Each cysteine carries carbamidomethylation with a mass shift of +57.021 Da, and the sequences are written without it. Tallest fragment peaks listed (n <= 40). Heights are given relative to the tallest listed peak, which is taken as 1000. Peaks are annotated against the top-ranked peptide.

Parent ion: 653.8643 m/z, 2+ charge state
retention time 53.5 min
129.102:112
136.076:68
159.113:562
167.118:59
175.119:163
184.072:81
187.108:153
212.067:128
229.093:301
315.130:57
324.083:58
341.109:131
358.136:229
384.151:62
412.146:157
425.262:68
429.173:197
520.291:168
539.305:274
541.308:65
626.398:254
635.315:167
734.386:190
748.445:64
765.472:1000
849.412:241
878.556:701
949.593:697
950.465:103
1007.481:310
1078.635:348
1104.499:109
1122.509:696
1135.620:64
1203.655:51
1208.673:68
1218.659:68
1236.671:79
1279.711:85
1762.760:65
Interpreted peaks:
mz,ion
175.119,y1 +R
425.262,y3 +HL
539.305,y4 +N
765.472,y6 +LI
878.556,y7 +I
949.593,y8 +A
1078.635,y9 +E
229.093,b2 +NN
358.136,b3 +E
429.173,b4 +A
748.445,y6-NH3
212.067,b2-NH3
341.109,b3-NH3
412.146,b4-NH3
315.130,int(NEA)
Rank 1: NNEAILINHLR - confident
Modified residues: none | Chemical formula: C56H95N19O17 | Calculated mass: 1305.7153 Da | Error: -1.0 ppm | Explained intensity: 53% | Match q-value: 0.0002 | Specificity: one end was not made by the enzyme | Residues the ladder does not order: H9-L10

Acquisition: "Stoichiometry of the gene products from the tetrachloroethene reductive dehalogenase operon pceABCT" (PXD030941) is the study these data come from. Enzyme: trypsin. Instrument: Orbitrap Exploris 480.